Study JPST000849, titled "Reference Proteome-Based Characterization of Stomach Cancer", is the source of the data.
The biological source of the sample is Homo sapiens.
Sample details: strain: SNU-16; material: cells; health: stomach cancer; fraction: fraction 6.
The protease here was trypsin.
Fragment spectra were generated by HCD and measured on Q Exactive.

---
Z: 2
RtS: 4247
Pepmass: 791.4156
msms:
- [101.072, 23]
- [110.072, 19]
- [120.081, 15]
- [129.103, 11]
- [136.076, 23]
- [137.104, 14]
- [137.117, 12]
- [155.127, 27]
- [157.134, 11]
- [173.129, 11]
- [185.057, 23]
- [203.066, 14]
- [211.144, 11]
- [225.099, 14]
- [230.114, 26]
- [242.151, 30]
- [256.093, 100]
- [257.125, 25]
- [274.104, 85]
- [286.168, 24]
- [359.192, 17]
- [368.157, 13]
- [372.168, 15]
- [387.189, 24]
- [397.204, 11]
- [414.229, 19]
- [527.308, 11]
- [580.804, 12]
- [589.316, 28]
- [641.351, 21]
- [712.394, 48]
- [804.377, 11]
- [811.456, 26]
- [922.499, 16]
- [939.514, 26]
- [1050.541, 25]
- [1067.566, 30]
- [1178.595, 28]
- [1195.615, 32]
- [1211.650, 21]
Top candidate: DSAIQQQVANLQMK(+8) (confidence 99%)
Modified residues: a heavy SILAC label on K14; Elemental formula: C59[13C]6H112N18[15N]2O23S; Calculated monoisotopic mass: 1580.8072 Da; Share of listed intensity explained: 73%; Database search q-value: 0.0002; Protein match: Cytoplasmic dynein 1 heavy chain 1 (DYNC1H1, Q14204); Neutral mass: 1580.817 Da; Order taken from the database: D1-S2
Peak identities: 256.093 is b_3-18, 274.104 is b_3, 712.394 is y_6, 1195.615 is y_10, 1067.566 is y_9, 242.151 is internal IQ, 1178.595 is y_10-17, 155.127 is y_1, 811.456 is y_7, 939.514 is y_8, 1050.541 is y_9-17, 257.125 is internal QQ, 286.168 is y_2, 387.189 is b_4, 101.072 is imm(Q), 185.057 is b_2-18, 641.351 is y_5, 414.229 is y_3, 359.192 is a_4, 922.499 is y_8-17, 203.066 is b_2, 137.117 is y_1-18, 397.204 is y_3-17, 527.308 is y_4